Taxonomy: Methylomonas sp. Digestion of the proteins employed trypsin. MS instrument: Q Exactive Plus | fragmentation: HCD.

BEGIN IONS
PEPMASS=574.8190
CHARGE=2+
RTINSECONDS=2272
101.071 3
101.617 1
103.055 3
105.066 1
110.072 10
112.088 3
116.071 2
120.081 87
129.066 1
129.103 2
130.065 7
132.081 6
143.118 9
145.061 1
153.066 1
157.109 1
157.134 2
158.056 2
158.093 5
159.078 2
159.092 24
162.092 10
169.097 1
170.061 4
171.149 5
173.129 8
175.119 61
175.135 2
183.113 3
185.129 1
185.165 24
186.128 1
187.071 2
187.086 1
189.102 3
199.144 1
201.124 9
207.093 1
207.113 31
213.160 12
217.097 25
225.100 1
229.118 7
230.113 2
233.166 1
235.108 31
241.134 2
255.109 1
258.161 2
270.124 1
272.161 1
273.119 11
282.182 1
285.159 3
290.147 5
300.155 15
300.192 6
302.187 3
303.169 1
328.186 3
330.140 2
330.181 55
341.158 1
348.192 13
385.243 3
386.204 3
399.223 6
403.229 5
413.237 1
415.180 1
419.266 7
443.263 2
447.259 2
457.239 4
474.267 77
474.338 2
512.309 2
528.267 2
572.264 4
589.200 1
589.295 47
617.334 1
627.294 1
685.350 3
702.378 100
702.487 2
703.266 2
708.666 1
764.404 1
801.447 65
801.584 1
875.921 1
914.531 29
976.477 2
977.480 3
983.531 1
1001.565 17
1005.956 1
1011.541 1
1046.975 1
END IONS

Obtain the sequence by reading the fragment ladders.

Precursor: m/z 574.8190; charge: 2+; neutral mass: 1147.623 Da.

y ladder as read from the C-terminus, with water plus a proton (19.018) as the base:
y1 175.119: +156.101 = R
y2 290.147: +115.028 = D
y3 403.229: +113.082 = L/I
y4 474.267: +71.038 = A
y5 589.295: +115.028 = D
y6 702.378: +113.083 = L/I
y7 801.447: +99.069 = V
y8 914.531: +113.084 = L/I
y9 1001.565: +87.034 = S
Last y ion to MH+: 147.07 = F

b ladder (N-terminus first), start = proton (1.007):
b2 235.108: +234.101 = a gap that may be A + Y, or F + S, or H + P (this step gives no order)
b3 348.192: +113.084 = L/I
b4 447.259: +99.067 = V

The matched peptide reads FSLVIDAIDR and has a calculated mass of 1147.624 Da. Caveat: nothing in these steps tells L from I.

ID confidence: 99%
Peak identities: 175.119 = y1, 290.147 = y2, 403.229 = y3, 474.267 = y4, 589.295 = y5, 702.378 = y6, 801.447 = y7, 914.531 = y8, 1001.565 = y9, 235.108 = b2, 348.192 = b3, 447.259 = b4, 157.109 = y1-H2O, 158.093 = y1-NH3, 273.119 = y2-NH3, 386.204 = y3-NH3, 457.239 = y4-NH3, 572.264 = y5-NH3, 685.350 = y6-NH3, 217.097 = b2-H2O, 330.181 = b3-H2O, 207.113 = a2, 419.266 = a4, 157.134 = internal-AI-CO, 159.078 = internal-DA-CO, 173.129 = internal-SL-CO, 183.113 = internal-SL-H2O, 185.129 = internal-AI, 185.165 = internal-LV-CO, 187.071 = internal-DA, 201.124 = internal-SL, 213.160 = internal-LV, 229.118 = internal-ID, 282.182 = internal-SLV-H2O, 300.155 = internal-IDA, 300.192 = internal-SLV, 328.186 = internal-VID, 399.223 = internal-VIDA, 413.237 = internal-IDAI, 415.180 = internal-DAID, 112.088 = imm R-NH3, 120.081 = imm F